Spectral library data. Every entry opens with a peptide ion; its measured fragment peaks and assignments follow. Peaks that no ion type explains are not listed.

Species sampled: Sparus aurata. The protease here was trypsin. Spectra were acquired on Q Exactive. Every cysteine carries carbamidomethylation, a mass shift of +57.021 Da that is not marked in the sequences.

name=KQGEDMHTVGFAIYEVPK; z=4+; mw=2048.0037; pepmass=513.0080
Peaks
• 147.112 → 21.2 (y1)
• 159.076 → 14.0 (internal-GE-28)
• 173.128 → 6.4 (internal-TV-28)
• 187.070 → 4.5 (internal-GE)
• 197.128 → 3.8 (internal-VP)
• 201.122 → 9.8 (internal-TV)
• 226.154 → 15.4 (y2-18)
• 240.133 → 4.9 (b2-17)
• 244.164 → 100.0 (y2)
• 249.158 → 5.1 (internal-IY-28)
• 258.143 → 3.8 (internal-TVG)
• 265.117 → 10.7 (internal-YE-28)
• 277.153 → 4.0 (internal-IY)
• 293.111 → 20.6 (internal-YE)
• 318.172 → 6.6 (y5^2)
• 338.180 → 4.5 (internal-HTV)
• 343.232 → 17.7 (y3)
• 392.179 → 4.1 (internal-YEV)
• 406.192 → 4.7 (internal-IYE)
• 413.677 → 10.8 (b7^2)
• 454.263 → 6.2 (y4-18)
• 455.195 → 12.9 (b8-18^2)
• 464.201 → 23.3 (b8^2)
• 472.274 → 14.9 (y4)
• 504.729 → 7.9 (b9-18^2)
• 533.240 → 5.6 (b10-18^2)
• 542.245 → 42.7 (b10^2)
• 558.249 → 6.5 (b5)
• 615.778 → 25.0 (b11^2)
• 635.336 → 45.5 (y5)
• 651.297 → 21.2 (b12^2)
• 689.287 → 6.2 (b6)
• 748.420 → 7.2 (y6)
• 826.344 → 4.9 (b7)
How sure: near certain, 99%

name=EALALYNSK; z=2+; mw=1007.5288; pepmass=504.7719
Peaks
• 84.045 → 11.4 (immonium E-18)
• 84.081 → 27.5 (immonium K-17)
• 86.097 → 100.0 (immonium L/I)
• 87.056 → 4.4 (immonium N)
• 102.055 → 21.8 (a1)
• 129.102 → 38.6 (y1-18)
• 130.086 → 22.1 (y1-17)
• 136.075 → 41.4 (immonium Y)
• 147.112 → 32.0 (y1)
• 157.133 → 8.3 (internal-AL-28)
• 173.091 → 13.1 (a2)
• 183.076 → 6.0 (b2-18)
• 185.128 → 6.6 (internal-AL)
• 201.086 → 13.6 (b2)
• 234.144 → 7.5 (y2)
• 278.112 → 6.0 (internal-YN)
• 296.159 → 13.3 (b3-18)
• 331.159 → 3.7 (y3-17)
• 348.186 → 9.3 (y3)
• 367.196 → 4.5 (b4-18)
• 511.249 → 15.2 (y4)
• 624.333 → 10.7 (y5)
• 695.369 → 14.0 (y6)
• 808.454 → 4.1 (y7)
How sure: near certain, 99%

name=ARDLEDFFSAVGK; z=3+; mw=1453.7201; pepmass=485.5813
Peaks
• 102.055 → 10.7 (immonium E)
• 112.087 → 2.1 (immonium R-17)
• 120.080 → 100.0 (immonium F)
• 129.102 → 14.7 (y1-18)
• 130.086 → 5.5 (y1-17)
• 131.081 → 2.2 (internal-SA-28)
• 143.117 → 3.3 (internal-AV-28)
• 147.112 → 10.6 (y1)
• 157.096 → 2.8 (internal-VG)
• 159.076 → 2.9 (internal-SA)
• 171.112 → 1.9 (internal-AV)
• 186.123 → 4.7 (y2-18)
• 187.107 → 3.0 (y2-17)
• 204.133 → 22.9 (y2)
• 207.112 → 2.3 (internal-FS-28)
• 211.118 → 2.8 (b2-17)
• 217.096 → 3.3 (internal-FS-18)
• 235.107 → 7.3 (internal-FS)
• 288.132 → 4.8 (internal-FSA-18)
• 303.201 → 11.4 (y3)
• 306.143 → 3.1 (internal-FSA)
• 343.171 → 7.5 (b3)
• 374.237 → 7.1 (y4)
• 428.259 → 2.7 (a4)
• 456.254 → 9.2 (b4)
• 461.269 → 23.1 (y5)
• 557.301 → 2.3 (a5)
• 585.296 → 8.7 (b5)
• 608.337 → 13.8 (y6)
• 682.312 → 2.1 (b6-18)
• 700.322 → 43.0 (b6)
• 755.402 → 2.5 (y7)
• 847.389 → 11.7 (b7)
How sure: near certain, 99%

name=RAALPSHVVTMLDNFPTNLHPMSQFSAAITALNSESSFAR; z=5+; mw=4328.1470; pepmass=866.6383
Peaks
• 367.208 → 24.3 (b7^2)
• 412.265 → 11.6 (b4)
• 416.741 → 32.6 (b8^2)
• 466.277 → 27.2 (b9^2)
• 507.793 → 24.9 (b10-18^2)
• 516.800 → 30.2 (b10^2)
• 567.286 → 29.8 (y5)
• 573.313 → 18.9 (b11-18^2)
• 582.320 → 12.3 (b11^2)
• 582.821 → 13.1 (b11^2 isotope)
• 596.350 → 11.5 (b6)
• 638.862 → 15.2 (b12^2)
• 696.328 → 17.9 (y6)
• 696.381 → 25.5 (b13^2)
• 696.876 → 30.4 (b13^2 isotope)
• 753.394 → 58.7 (b14^2)
• 783.361 → 49.1 (y7)
• 826.929 → 82.7 (b15^2)
• 880.380 → 14.5 (y8-17)
• 897.401 → 100.0 (y8)
• 935.800 → 10.5 (b25^3)
• 993.461 → 14.0 (y9-17)
• 1010.484 → 64.1 (y9)
• 1064.495 → 11.9 (y10-17)
• 1081.521 → 33.4 (y10)
• 1108.077 → 9.8 (b20^2)
• 1165.539 → 18.3 (y11-17)
• 1182.572 → 48.1 (y11)
How sure: near certain, 99%